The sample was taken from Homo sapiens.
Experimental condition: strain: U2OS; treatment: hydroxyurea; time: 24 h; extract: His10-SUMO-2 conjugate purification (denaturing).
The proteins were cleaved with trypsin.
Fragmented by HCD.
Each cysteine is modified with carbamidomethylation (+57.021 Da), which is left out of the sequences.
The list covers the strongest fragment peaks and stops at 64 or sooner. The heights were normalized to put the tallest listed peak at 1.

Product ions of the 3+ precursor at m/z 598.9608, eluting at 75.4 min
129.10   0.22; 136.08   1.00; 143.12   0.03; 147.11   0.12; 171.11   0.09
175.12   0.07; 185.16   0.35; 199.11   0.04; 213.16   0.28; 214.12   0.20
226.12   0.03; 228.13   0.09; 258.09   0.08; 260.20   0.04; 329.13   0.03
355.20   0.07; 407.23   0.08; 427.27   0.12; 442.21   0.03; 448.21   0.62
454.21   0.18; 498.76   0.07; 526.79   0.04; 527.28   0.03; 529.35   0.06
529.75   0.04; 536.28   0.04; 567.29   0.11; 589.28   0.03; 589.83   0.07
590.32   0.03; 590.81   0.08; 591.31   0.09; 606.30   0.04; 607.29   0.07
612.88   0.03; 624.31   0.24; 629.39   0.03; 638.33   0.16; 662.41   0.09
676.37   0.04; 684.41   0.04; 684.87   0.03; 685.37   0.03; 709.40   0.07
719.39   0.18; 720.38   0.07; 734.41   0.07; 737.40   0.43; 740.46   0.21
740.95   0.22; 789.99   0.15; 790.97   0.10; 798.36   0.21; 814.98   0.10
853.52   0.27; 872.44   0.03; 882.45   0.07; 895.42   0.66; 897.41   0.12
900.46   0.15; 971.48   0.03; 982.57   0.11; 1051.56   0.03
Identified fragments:
136.08 imm. Y
895.42 y(7)
448.21 y(7)^2+
737.40 b(7)
624.31 b(6)
129.10 y(1)-H2O
798.36 y(6)
719.39 b(7)-H2O
454.21 b(4)
638.33 y(5)
900.46 b(8)
147.11 y(1)
567.29 b(5)
171.11 internal LG
258.09 internal PC
607.29 b(6)-NH3
882.45 b(8)-H2O
709.40 a(7)
529.75 y(8)^2+
606.30 b(6)-H2O
442.21 internal PCAI
329.13 internal PCA
143.12 internal LG-CO
Top candidate: QSHTLGIYPCAICFK (confidence 0.99)
PTMs: only the fixed ones
Monoisotopic mass: 1793.8593 Da
Mass error: +0.7 ppm
Protein: Zinc finger protein 646 (ZNF646, O15015)
Residues whose order the peaks leave open: Q1-T4, A11-F14